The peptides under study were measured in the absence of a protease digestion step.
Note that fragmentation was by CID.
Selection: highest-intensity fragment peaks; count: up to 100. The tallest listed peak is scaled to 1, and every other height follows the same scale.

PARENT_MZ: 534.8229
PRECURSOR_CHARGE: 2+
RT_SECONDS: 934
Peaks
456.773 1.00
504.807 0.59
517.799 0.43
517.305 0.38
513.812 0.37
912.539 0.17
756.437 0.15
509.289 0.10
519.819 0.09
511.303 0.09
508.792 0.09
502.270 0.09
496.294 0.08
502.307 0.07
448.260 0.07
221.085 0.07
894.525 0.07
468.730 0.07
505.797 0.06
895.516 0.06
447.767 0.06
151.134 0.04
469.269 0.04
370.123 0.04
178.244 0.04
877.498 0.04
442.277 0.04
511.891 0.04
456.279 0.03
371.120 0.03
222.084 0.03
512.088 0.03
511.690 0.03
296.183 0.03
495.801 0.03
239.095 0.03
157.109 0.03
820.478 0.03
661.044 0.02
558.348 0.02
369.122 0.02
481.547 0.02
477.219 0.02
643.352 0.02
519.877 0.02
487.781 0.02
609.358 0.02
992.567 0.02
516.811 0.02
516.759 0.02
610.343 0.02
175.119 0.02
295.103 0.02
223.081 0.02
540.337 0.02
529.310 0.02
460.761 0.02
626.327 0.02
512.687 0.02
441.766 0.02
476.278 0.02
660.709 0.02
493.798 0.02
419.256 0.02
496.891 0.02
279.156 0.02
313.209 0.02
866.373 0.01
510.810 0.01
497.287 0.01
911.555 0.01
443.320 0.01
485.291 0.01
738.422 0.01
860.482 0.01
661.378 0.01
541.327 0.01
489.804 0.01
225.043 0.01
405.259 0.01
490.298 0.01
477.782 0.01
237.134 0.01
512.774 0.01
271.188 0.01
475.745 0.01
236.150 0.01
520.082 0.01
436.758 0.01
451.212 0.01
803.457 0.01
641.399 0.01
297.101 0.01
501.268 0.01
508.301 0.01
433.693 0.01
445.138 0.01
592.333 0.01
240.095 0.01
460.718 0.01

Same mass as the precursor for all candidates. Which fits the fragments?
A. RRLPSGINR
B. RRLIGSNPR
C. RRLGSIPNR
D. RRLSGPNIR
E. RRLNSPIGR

E.

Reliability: 0.99
Fragment annotation: 157.109 is y1-18, 175.119 is y1, 296.183 is b2-17, 313.209 is b2, 419.256 is b7^2+, 442.277 is y4, 447.767 is b8^2+, 448.260 is y8-17^2+, 456.773 is y8^2+, 511.303 is y5-18, 529.310 is y5, 540.337 is b4, 609.358 is b5-18, 610.343 is b5-17, 626.327 is y6-17, 643.352 is y6, 738.422 is y7-18, 756.437 is y7, 820.478 is b7-17, 877.498 is b8-17, 894.525 is b8, 895.516 is y8-17, 912.539 is y8